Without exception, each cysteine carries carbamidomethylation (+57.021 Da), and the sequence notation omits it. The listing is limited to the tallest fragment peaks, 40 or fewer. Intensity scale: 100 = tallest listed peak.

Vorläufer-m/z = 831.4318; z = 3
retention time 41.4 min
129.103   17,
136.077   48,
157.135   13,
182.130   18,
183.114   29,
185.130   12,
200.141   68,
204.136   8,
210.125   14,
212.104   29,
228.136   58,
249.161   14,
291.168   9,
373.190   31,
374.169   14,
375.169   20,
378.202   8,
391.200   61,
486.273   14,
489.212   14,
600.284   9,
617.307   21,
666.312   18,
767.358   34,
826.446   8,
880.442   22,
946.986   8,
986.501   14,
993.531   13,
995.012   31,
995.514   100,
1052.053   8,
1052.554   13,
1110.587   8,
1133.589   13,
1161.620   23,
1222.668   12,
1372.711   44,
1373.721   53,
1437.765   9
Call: QVYIPNYNKPNPALITSNSSSGK
How sure: 99%
Mods: none | Formula: C110H174N30O36 | Theoretical neutral mass: 2491.2707 Da | Error: +1.2 ppm | Backbone bonds with an ion: 12 of 22 | Protein's organism: Trichoplusia ni | Stretches of unproven order: Q1-V2, P5-K9, P10-N11, P12-A13, S17-S19, G22-K23
Peaks accounted for:
* 129.103 = y1-H2O
* 136.077 = imm Y
* 157.135 = internal-AL-CO
* 185.130 = internal-AL
* 200.141 = a2
* 204.136 = y2
* 210.125 = b2-H2O
* 212.104 = internal-PN
* 228.136 = b2
* 291.168 = y3
* 373.190 = b3-H2O
* 374.169 = b3-NH3
* 375.169 = internal-PNY
* 378.202 = y4
* 391.200 = b3
* 486.273 = b4-H2O
* 489.212 = internal-PNYN
* 617.307 = internal-PNYNK
* 666.312 = y7
* 767.358 = y8
* 880.442 = y9
* 986.501 = y19-NH3++
* 993.531 = y10
* 995.012 = y19++
* 1161.620 = y12
* 1372.711 = y14
* 1373.721 = y14 13C

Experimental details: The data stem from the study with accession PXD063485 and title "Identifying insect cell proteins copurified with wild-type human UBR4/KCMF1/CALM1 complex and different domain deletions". Organism of origin: Trichoplusia ni. Digested with trypsin. How were the spectra acquired? On Orbitrap Exploris 480, using HCD.